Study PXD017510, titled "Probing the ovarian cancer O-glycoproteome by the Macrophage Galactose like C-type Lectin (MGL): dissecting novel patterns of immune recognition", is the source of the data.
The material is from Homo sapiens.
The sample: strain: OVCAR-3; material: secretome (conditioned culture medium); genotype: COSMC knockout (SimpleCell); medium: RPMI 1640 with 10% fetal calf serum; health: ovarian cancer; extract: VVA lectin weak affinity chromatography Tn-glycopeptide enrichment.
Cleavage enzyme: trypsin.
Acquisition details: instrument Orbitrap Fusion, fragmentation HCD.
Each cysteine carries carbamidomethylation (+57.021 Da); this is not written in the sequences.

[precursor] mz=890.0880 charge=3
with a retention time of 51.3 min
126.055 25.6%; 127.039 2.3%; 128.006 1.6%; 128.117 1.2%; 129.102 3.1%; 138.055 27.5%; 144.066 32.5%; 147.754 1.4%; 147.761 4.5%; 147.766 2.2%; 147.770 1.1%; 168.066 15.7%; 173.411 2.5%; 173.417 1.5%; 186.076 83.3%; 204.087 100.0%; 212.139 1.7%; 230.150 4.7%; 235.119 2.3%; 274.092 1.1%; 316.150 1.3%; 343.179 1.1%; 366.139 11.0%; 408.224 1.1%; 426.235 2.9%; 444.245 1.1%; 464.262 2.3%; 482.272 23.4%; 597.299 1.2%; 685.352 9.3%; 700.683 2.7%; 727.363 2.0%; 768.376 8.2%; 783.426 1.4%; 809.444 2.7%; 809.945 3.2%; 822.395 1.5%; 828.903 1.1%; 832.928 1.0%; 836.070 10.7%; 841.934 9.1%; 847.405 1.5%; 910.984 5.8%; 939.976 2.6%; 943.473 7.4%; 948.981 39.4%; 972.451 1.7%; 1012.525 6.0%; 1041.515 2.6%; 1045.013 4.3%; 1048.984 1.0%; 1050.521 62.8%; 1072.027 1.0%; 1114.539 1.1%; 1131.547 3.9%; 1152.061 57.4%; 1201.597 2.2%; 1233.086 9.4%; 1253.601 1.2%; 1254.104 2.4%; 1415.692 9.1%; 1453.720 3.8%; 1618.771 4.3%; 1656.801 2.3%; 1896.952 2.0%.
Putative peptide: no reliable match